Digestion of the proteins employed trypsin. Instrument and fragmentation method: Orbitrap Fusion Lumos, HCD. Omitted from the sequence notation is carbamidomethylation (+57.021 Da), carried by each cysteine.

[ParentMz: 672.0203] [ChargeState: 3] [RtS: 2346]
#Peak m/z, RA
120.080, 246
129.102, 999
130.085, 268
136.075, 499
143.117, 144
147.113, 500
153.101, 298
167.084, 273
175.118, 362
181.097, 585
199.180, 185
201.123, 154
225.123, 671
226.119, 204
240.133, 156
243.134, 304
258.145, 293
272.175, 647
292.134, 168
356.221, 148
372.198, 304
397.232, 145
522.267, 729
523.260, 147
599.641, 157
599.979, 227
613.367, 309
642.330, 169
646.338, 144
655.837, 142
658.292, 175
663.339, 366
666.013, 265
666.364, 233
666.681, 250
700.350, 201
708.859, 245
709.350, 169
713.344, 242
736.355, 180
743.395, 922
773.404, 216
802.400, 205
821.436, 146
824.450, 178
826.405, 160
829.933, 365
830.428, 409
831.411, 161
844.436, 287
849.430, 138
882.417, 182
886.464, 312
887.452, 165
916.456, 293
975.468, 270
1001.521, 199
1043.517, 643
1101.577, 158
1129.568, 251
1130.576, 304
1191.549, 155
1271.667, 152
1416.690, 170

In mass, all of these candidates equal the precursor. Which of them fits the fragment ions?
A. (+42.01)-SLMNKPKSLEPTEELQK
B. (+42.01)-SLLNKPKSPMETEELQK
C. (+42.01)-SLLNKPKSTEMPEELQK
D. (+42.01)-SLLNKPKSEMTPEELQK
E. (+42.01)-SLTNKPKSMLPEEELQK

D, sequence (+42.01)-SLLNKPKSEMTPEELQK.

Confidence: very high
Identified fragments: 129.102 y1-H2O, 130.085 y1-NH3, 147.113 y1, 225.123 b2-H2O, 243.134 b2, 258.145 y2-NH3, 356.221 b3, 372.198 y6++, 646.338 y5, 666.013 precursor-H2O+++, 700.350 y12-NH3++, 708.859 y12++, 743.395 y6, 829.933 y14++, 830.428 y14++ M+1, 844.436 y7, 886.464 y15++, 975.468 y8, 1191.549 y10, 1271.667 b11, 1416.690 y12